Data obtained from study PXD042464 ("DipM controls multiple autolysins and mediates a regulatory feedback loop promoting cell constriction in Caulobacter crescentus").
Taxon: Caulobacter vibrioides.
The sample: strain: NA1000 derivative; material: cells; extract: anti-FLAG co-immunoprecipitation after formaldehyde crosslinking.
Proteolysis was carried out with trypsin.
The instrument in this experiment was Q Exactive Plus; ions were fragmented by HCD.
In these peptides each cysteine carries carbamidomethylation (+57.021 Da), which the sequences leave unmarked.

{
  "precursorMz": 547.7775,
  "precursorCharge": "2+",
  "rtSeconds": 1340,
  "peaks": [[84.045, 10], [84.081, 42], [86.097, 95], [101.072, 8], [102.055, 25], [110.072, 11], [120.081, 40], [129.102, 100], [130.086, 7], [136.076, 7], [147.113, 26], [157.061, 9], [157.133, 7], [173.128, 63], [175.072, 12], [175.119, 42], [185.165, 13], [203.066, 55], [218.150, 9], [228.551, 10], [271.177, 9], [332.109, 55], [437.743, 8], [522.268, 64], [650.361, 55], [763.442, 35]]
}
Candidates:
1. SDELKAFER (0.99)
Mods: none
Formula: C47H75N13O17
Theoretical neutral mass: 1093.5404 Da
Precursor error: +0.1 ppm
Explained intensity: 66%
Cleavages seen: 5 of 8
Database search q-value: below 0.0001
Taxon: Caulobacter vibrioides
Neutral mass: 1093.540 Da
Order not fixed by the main ion series: S1-D2, A6-E8
Annotated peaks: 84.045 -> immonium E-H2O | 84.081 -> immonium K-NH3 | 86.097 -> immonium L/I | 102.055 -> immonium E | 120.081 -> immonium F | 175.072 -> a2 | 175.119 -> y1 | 203.066 -> b2 | 332.109 -> b3 | 437.743 -> y7-H2O++ | 522.268 -> y4 | 650.361 -> y5 | 763.442 -> y6